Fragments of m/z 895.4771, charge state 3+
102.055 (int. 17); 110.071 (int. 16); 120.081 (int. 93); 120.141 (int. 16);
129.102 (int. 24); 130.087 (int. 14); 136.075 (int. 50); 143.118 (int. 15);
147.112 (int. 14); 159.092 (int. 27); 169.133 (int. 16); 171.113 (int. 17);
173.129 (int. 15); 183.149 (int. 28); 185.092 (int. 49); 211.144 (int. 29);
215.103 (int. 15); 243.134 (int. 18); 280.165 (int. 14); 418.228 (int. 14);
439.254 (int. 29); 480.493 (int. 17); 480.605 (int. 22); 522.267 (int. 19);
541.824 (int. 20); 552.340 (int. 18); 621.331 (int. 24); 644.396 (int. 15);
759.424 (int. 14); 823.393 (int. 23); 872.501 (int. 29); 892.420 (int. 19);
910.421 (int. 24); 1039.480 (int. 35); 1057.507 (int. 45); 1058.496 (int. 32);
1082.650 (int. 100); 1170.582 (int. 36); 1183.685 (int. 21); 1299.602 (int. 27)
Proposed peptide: AVVDHVSDSFLETTTPLLDLIEAAK [99%]
Chemical formula: C120H194N28O41
Calculated monoisotopic mass: 2683.3956 Da
Precursor mass error: +5.2 ppm
Bond coverage: 15 of 24
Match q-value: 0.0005
Measured neutral mass: 2683.409 Da
Order not fixed by the main ion series: A1-V2, V3-H5, S7-D8, P16-L17, E22-A24
Explained peaks: Imm-E at 102.06; Imm-H at 110.07; Imm-F at 120.08; y1-H2O at 129.10; y1-NH3 at 130.09; a2 at 143.12; y1 at 147.11; b2 at 171.11; int. PL-CO at 183.15; int. PL at 211.14; int. VD at 215.10; int. LE at 243.13; y4 at 418.23; int. PLLD at 439.25; b5 at 522.27; y10²⁺ at 541.82; int. PLLDL at 552.34; b6 at 621.33; y6 at 644.40; y7 at 759.42; b8 at 823.39; y8 at 872.50; b9-H2O at 892.42; b9 at 910.42; b10-H2O at 1039.48; b10 at 1057.51; y10 at 1082.65; b11 at 1170.58; y11 at 1183.69; b12 at 1299.60

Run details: Organism(s): Drosophila melanogaster. Proteins were subjected to digestion with trypsin. Spectra were recorded on Q Exactive using HCD fragmentation.